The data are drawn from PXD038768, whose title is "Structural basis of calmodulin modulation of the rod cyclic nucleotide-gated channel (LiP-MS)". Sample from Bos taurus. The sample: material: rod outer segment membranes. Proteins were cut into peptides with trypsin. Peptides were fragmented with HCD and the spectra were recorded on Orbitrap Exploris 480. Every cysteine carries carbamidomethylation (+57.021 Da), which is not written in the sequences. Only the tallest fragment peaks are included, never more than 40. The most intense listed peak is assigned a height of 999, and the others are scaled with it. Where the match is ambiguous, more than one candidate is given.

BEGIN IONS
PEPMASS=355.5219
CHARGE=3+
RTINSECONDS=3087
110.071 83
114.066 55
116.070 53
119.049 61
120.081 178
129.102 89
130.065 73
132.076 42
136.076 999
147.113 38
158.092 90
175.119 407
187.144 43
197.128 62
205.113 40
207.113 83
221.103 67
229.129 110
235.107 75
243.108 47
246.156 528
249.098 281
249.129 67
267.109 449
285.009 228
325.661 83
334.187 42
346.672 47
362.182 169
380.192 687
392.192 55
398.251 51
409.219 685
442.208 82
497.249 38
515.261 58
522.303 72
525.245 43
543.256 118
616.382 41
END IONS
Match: EHLYLYAR (0.99)
Monoisotopic mass: 1063.5451 Da
Intensity explained: 77%
Backbone bonds with an ion: 6 of 7
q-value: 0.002
Order not fixed by the main ion series: E1-H2
Fragment ions: {"175.12": "y1", "246.16": "y2", "409.22": "y3", "205.11": "y3^2", "522.30": "y4", "267.11": "b2", "380.19": "b3", "543.26": "b4", "158.09": "y1-NH3", "229.13": "y2-NH3", "392.19": "y3-NH3", "249.10": "b2-H2O", "362.18": "b3-H2O", "525.25": "b4-H2O", "515.26": "a4", "207.11": "int YA-CO", "235.11": "int YA", "110.07": "immonium H", "136.08": "immonium Y"}